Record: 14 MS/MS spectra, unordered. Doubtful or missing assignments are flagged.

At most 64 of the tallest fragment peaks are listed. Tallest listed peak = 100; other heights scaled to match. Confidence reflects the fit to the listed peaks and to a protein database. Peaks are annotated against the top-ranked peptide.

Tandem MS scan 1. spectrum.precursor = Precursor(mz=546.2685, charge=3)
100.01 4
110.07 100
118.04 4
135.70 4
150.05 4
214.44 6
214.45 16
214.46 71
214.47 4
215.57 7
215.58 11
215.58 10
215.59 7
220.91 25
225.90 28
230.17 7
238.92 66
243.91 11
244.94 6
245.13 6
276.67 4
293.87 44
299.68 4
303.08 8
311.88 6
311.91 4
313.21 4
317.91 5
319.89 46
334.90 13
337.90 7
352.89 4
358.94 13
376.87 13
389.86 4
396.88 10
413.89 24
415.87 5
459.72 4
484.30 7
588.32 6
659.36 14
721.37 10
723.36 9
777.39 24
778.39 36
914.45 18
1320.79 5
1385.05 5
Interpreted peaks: immonium H (110.07) | y8 (777.39) | y9 (914.45) | b5-CH4SO (659.36) | b5 (723.36) | intact tag (230.17) | b4-CH4SO (588.32) | y2-NH3 (245.13)
Best candidate: (tmt)-SM(ox)TSAHGSASVNSR
Est. probability: 60%
Lower-ranked matches: something unlisted (40%)

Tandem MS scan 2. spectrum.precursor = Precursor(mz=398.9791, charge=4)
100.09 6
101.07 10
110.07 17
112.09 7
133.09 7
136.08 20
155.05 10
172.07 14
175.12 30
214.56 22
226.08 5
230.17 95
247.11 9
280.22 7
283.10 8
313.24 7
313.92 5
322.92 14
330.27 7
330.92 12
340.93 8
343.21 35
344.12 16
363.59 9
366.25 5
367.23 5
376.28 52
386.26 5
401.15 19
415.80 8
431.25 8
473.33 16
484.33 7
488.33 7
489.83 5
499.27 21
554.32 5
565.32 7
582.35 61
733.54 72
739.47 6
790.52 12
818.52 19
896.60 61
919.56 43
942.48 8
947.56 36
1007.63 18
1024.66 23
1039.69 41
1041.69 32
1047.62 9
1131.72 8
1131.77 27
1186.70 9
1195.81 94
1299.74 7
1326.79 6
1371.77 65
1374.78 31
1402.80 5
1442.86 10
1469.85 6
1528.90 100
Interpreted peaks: intact tag (230.17) | y5-CH4SO (582.35) | a5 (919.56) | b5 (947.56) | y3 (343.21) | y1 (175.12) | b4 (818.52) | a4 (790.52) | b7-CH4SO (1186.70) | y9-CH4SO (942.48) | immonium R-NH3 (112.09) | b3^2+ (366.25)
Best candidate: (tmt)-K(tmt)SGSEM(ox)RPAR
Est. probability: 90%
Mods: a TMT 6/10/11-plex tag on the N-terminus, a TMT 6/10/11-plex tag on K1 and oxidation on M6 | Explained intensity: 27% | Stretches of unproven order: K1-G3, M6-R7, P8-A9

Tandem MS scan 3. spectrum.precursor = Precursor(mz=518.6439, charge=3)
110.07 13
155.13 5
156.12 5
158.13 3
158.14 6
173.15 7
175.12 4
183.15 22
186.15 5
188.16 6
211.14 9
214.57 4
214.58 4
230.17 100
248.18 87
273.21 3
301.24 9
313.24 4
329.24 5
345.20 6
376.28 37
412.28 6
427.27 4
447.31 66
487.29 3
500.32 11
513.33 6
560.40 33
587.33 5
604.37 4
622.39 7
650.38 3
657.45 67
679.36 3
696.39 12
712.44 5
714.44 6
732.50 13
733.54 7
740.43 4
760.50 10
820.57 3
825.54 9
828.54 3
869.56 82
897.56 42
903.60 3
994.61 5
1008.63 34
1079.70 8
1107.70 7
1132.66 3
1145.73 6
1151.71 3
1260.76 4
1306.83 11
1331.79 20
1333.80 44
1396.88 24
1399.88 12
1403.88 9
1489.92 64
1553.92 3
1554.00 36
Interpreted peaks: intact tag (230.17) | y1 (376.28) | y2 (733.54) | y6-CH4SO (1145.73) | b1 (345.20) | b3 (587.33) | y3 (820.57) | y4-CH4SO (903.60) | parent (1553.92)
Best candidate: (tmt)-DLEM(ox)SK(tmt)K(tmt)
Est. probability: 90%
Mods: a TMT 6/10/11-plex tag on the N-terminus, oxidation on M4, a TMT 6/10/11-plex tag on K6 and a TMT 6/10/11-plex tag on K7 | Explained intensity: 16% | Stretches of unproven order: L2-E3

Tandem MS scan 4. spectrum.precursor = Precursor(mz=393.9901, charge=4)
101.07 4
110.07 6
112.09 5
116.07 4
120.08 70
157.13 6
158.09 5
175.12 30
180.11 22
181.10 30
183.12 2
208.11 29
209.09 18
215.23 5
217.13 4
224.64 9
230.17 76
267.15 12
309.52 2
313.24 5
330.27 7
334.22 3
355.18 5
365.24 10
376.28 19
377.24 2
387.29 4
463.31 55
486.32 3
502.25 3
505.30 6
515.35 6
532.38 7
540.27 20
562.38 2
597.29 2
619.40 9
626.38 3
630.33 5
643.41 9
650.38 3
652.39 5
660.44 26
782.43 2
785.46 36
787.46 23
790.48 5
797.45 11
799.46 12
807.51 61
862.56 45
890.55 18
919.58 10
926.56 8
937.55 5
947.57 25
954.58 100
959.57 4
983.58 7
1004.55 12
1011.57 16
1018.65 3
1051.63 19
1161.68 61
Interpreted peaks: intact tag (230.17) | y2 (463.31) | b5-CH4SO (947.57) | b2 (540.27) | y1 (376.28) | b4-CH4SO (890.55) | b5 (1011.57) | a1 (365.24) | y4 (619.40) | a5 (983.58) | y3 (562.38) | b3 (597.29)
Best candidate: (tmt)-YM(ox)GK(tmt)GVSK(tmt)
Est. probability: 90%
Mods: a TMT 6/10/11-plex tag on the N-terminus, oxidation on M2, a TMT 6/10/11-plex tag on K4 and a TMT 6/10/11-plex tag on K8 | Explained intensity: 25% | Stretches of unproven order: Y1-M2

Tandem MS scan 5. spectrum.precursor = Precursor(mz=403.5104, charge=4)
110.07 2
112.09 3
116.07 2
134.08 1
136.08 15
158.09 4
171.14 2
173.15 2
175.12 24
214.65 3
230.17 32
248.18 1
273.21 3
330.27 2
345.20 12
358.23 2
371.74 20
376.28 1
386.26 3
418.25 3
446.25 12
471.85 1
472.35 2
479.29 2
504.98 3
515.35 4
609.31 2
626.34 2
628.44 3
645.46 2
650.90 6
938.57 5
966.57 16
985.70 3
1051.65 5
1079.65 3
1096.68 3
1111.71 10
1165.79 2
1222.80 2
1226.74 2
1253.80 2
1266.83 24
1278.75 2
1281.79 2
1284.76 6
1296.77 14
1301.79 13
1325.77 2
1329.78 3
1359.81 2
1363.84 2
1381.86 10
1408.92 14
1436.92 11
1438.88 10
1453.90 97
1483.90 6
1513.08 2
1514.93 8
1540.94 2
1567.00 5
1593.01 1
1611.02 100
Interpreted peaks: parent (1611.02) | intact tag (230.17) | y1 (175.12) | y6 (1266.83) | b4 (966.57) | immonium Y (136.08) | a6 (1408.92) | b2 (446.25) | b1 (345.20) | b6 (1436.92) | a5 (1051.65) | a4 (938.57) | y2-NH3 (515.35) | y1-NH3 (158.09) | y3-NH3 (628.44) | y4-NH3 (985.70) | immonium R-NH3 (112.09) | b5 (1079.65) | a2 (418.25) | b3 (609.31) | y3 (645.46) | y5 (1165.79)
Best candidate: (tmt)-DTYK(tmt)LK(tmt)R
Est. probability: 99%
Mods: a TMT 6/10/11-plex tag on the N-terminus, a TMT 6/10/11-plex tag on K4 and a TMT 6/10/11-plex tag on K6 | Explained intensity: 53% | Stretches of unproven order: none

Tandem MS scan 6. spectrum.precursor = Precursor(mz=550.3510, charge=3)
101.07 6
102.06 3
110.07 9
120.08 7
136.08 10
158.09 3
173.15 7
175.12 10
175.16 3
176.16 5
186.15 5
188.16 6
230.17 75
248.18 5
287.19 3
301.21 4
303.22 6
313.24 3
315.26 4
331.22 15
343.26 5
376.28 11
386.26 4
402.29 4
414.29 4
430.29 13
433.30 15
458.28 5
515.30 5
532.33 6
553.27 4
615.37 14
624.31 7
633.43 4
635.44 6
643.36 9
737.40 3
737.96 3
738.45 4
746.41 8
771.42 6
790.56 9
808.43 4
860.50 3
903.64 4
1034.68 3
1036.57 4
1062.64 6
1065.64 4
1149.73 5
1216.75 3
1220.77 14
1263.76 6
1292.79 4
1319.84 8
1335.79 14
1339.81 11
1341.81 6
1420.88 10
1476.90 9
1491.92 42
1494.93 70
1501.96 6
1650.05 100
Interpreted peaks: intact tag (230.17) | b1 (331.22) | y2 (433.30) | b4 (615.37) | b2 (430.29) | y1 (376.28) | y3 (790.56) | b5 (746.41) | a1 (303.22) | y4 (903.64) | a2 (402.29) | b7 (1216.75) | y5 (1034.68)
Best candidate: (tmt)-TVANMIK(tmt)GK(tmt)
Est. probability: 99%
Mods: a TMT 6/10/11-plex tag on the N-terminus, a TMT 6/10/11-plex tag on K7 and a TMT 6/10/11-plex tag on K9 | Explained intensity: 27% | Stretches of unproven order: A3-N4

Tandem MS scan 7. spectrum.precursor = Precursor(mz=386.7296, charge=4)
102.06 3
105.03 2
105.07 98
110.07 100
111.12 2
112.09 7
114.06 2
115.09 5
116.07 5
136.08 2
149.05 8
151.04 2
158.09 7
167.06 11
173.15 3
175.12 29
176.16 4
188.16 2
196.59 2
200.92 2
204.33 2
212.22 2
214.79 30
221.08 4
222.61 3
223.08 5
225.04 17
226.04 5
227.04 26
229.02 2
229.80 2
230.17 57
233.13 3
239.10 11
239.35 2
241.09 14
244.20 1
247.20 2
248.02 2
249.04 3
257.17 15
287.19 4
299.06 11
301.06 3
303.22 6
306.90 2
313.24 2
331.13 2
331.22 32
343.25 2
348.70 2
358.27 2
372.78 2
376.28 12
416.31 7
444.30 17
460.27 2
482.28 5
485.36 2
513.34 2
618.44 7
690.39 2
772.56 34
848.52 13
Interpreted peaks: immonium H (110.07) | intact tag (230.17) | b1 (331.22) | y1 (175.12) | b2 (444.30) | y5 (848.52) | y1-NH3 (158.09) | a2 (416.31) | immonium R-NH3 (112.09) | a1 (303.22) | y6^2+ (482.28) | b4^2+ (348.70)
Best candidate: (tmt)-TIHDSTK(tmt)QR
Est. probability: 98%
Mods: a TMT 6/10/11-plex tag on the N-terminus and a TMT 6/10/11-plex tag on K7 | Explained intensity: 42% | Stretches of unproven order: S5-Q8

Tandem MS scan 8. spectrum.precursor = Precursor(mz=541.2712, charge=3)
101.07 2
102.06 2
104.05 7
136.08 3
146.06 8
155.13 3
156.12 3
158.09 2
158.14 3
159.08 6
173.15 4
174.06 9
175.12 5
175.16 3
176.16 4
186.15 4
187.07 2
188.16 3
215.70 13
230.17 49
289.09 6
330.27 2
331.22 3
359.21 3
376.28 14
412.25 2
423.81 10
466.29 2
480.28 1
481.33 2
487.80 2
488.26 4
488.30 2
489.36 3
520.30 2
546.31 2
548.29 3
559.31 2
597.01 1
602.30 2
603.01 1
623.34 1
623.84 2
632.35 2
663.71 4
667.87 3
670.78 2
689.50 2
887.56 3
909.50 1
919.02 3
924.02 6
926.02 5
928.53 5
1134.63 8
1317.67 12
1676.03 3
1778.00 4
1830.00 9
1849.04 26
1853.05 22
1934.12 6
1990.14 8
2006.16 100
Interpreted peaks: intact tag (230.17) | b1 (174.06) | a1 (146.06) | y8 (1134.63) | immonium M (104.05) | b2 (289.09) | y1 (175.12) | y6 (887.56) | immonium Q (101.07) | y1-NH3 (158.09) | y7^2+ (487.80)
Best candidate: (ac)-MDAQC(cam)SAK(tmt)VNAR
Est. probability: 90%
Mods: acetylation on the N-terminus, carbamidomethylation on C5 and a TMT 6/10/11-plex tag on K8 | Explained intensity: 23% | Stretches of unproven order: A3-Q4, A7-A11

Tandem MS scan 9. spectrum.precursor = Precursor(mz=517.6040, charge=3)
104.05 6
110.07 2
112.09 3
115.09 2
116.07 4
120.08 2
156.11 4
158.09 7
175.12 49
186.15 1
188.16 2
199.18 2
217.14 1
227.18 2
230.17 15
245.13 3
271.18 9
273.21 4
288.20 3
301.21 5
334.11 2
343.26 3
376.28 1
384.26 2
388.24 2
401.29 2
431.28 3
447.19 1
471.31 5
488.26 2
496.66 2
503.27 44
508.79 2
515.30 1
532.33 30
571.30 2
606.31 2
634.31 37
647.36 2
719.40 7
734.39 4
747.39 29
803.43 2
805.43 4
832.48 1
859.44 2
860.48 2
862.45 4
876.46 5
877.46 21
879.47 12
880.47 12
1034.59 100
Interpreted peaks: y1 (175.12) | intact tag (230.17) | y1-NH3 (158.09) | immonium M (104.05) | b2 (471.31) | immonium R-NH3 (112.09) | b1 (343.26) | y4 (488.26) | y5-CH4SO (571.30) | b5 (803.43)
Best candidate: (tmt)-IQMSNLM(ox)NQAR
Est. probability: 95%
Mods: a TMT 6/10/11-plex tag on the N-terminus and oxidation on M7 | Explained intensity: 20% | Stretches of unproven order: M3-N5, L6-M7, N8-A10

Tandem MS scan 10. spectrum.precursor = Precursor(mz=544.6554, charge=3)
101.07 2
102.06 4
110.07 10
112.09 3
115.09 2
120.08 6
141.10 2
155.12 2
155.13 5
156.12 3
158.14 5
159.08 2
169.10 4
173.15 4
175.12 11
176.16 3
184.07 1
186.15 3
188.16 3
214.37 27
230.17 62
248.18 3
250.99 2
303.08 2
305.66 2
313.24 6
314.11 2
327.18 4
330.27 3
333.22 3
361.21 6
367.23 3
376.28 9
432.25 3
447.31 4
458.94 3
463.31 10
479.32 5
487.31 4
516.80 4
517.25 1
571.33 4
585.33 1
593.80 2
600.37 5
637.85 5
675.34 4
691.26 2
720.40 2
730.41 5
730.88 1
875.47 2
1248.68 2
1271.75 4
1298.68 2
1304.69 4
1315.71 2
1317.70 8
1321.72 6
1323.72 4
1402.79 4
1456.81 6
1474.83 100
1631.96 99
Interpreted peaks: parent (1631.96) | intact tag (230.17) | y2 (463.31) | immonium H (110.07) | y1 (376.28) | b1 (361.21) | y3 (600.37) | y4^2+ (479.32) | b5^2+ (516.80) | immonium E (102.06) | y7 (1271.75) | b4 (675.34) | b2 (432.25) | a1 (333.22) | b6^2+ (585.33)
Best candidate: (tmt)-MANEK(tmt)HSK(tmt)
Est. probability: 90%
Mods: a TMT 6/10/11-plex tag on the N-terminus, a TMT 6/10/11-plex tag on K5 and a TMT 6/10/11-plex tag on K8 | Explained intensity: 44% | Stretches of unproven order: N3-E4

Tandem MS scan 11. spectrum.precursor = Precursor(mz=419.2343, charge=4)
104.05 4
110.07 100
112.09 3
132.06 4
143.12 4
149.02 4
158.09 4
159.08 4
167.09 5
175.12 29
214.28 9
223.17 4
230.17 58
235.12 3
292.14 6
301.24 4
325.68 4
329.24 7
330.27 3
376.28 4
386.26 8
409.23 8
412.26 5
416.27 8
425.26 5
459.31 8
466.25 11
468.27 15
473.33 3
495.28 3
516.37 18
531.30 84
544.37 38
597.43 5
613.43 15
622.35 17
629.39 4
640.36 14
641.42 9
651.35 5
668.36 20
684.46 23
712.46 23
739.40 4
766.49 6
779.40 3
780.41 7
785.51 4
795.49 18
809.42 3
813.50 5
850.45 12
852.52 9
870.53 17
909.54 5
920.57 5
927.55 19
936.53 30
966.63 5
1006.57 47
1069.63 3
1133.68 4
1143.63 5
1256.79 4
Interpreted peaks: immonium H (110.07) | b3 (531.30) | intact tag (230.17) | y7 (1006.57) | y1 (175.12) | b4 (668.36) | y6^2+ (468.27) | a4 (640.36) | b2 (416.27) | b1 (329.24) | y8 (1143.63) | immonium M (104.05) | y3-NH3 (629.39) | y1-NH3 (158.09) | AS internal (159.08) | a1 (301.24) | b5 (739.40) | b4-H2O^2+ (325.68) | immonium R-NH3 (112.09)
Best candidate: (tmt)-VSDHASAMNK(tmt)R
Est. probability: 99%
Mods: a TMT 6/10/11-plex tag on the N-terminus and a TMT 6/10/11-plex tag on K10 | Explained intensity: 51% | Stretches of unproven order: S6-K10

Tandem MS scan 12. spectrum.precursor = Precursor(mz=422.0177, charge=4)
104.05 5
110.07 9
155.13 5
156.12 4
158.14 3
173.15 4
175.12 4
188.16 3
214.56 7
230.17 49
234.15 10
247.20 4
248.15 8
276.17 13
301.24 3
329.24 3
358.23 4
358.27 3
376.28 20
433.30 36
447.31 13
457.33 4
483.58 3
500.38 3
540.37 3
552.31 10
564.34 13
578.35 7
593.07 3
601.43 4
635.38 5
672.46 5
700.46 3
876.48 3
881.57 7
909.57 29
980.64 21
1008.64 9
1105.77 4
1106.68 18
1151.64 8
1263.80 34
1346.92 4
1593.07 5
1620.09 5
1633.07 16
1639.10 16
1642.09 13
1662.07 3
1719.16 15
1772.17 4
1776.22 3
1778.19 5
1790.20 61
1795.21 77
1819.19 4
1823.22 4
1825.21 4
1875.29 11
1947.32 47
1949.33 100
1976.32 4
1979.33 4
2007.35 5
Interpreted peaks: intact tag (230.17) | b4 (909.57) | a5 (980.64) | y1 (376.28) | y2 (447.31) | b3 (552.31) | b5 (1008.64) | immonium H (110.07) | b2^2+ (248.15) | a4 (881.57) | y3 (578.35) | immonium M (104.05) | b1 (358.23) | y1-H2O (358.27)
Best candidate: (tmt)-QHGK(tmt)VVMAK(tmt)
Est. probability: 90%
Mods: a TMT 6/10/11-plex tag on the N-terminus, a TMT 6/10/11-plex tag on K4 and a TMT 6/10/11-plex tag on K9 | Explained intensity: 24% | Stretches of unproven order: none

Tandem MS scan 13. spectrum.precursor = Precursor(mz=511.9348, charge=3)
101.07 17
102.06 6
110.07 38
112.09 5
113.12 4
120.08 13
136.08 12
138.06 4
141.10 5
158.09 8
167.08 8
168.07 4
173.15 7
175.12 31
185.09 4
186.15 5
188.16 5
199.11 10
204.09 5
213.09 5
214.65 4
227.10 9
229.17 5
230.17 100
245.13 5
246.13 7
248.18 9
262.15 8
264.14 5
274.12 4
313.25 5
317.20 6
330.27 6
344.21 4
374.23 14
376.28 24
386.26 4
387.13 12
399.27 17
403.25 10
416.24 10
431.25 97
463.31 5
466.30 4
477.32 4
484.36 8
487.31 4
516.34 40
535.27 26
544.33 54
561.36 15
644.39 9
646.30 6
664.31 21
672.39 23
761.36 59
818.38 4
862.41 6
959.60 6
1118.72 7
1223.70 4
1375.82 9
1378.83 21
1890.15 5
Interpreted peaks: intact tag (230.17) | b3 (431.25) | y6 (761.36) | b4 (544.33) | a4 (516.34) | y1 (175.12) | y4 (535.27) | b5 (672.39) | y5 (664.31) | immonium Q (101.07) | b2 (374.23) | PEC(cam) internal (387.13) | TP internal (199.11) | a3 (403.25) | a5 (644.39) | PE internal (227.10) | y1-NH3 (158.09) | y2 (262.15) | C(cam)L-CO internal (246.13) | immonium E (102.06) | b1 (317.20) | y7 (862.41) | y5-H2O (646.30) | immonium R-NH3 (112.09) | y2-NH3 (245.13) | C(cam)L internal (274.12)
Best candidate: (tmt)-SGGLQTPEC(cam)LSR
Est. probability: 99%
Mods: a TMT 6/10/11-plex tag on the N-terminus and carbamidomethylation on C9 | Explained intensity: 66% | Stretches of unproven order: C9-L10

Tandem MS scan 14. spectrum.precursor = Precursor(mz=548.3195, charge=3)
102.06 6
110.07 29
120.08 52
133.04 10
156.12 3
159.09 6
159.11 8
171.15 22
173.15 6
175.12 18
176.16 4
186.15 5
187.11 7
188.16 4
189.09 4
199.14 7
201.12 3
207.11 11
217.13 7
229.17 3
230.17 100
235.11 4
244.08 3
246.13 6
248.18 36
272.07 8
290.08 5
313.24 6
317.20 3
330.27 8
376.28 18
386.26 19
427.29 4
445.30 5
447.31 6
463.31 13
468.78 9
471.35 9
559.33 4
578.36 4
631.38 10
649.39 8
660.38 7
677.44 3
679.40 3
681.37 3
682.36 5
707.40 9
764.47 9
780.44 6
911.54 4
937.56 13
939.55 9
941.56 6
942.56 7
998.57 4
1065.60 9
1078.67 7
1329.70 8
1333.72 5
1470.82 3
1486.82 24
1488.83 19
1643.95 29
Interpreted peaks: intact tag (230.17) | immonium F (120.08) | y1 (376.28) | y4 (707.40) | b4^2+ (468.78) | b5 (1065.60) | y2 (447.31) | immonium E (102.06) | y3 (578.36) | b1 (317.20)
Best candidate: (tmt)-SK(tmt)FDEMAK(tmt)
Est. probability: 99%
Mods: a TMT 6/10/11-plex tag on the N-terminus, a TMT 6/10/11-plex tag on K2 and a TMT 6/10/11-plex tag on K8 | Explained intensity: 31% | Stretches of unproven order: K2-D4

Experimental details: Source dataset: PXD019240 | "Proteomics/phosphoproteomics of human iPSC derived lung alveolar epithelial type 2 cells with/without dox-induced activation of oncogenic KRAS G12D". Origin (species): Homo sapiens. Digest: trypsin. Spectra from Q Exactive HF-X. Processing: isotope clusters collapsed and converted to charge 1; other peaks left as measured.